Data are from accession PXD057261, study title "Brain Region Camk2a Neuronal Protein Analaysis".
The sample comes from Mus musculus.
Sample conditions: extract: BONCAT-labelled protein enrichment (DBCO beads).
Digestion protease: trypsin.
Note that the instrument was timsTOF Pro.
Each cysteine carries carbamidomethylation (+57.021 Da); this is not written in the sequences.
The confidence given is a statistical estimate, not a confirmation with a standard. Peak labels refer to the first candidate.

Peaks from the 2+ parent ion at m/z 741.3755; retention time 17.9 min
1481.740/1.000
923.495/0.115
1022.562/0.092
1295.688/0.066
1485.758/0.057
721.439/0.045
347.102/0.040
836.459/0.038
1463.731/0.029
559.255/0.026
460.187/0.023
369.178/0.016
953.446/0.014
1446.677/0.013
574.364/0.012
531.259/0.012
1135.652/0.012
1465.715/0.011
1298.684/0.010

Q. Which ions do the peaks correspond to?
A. 574.36: y5, 721.44: y6, 836.46: y7, 923.50: y8, 1022.56: y9, 1135.65: y10, 1295.69: y11, 347.10: b3, 460.19: b4, 559.26: b5, 531.26: a5, 1481.74: precursor

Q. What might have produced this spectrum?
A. GECIVSDFTIGRK
Match probability: 0.99

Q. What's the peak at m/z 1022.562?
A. What appears at m/z 1022.562 is y9, namely the last 9 residues (VSDFTIGRK), charge 1+.

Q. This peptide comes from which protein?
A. Nuclear pore complex protein Nup98-Nup96 (Nup98, Q6PFD9), residues 758 to 770.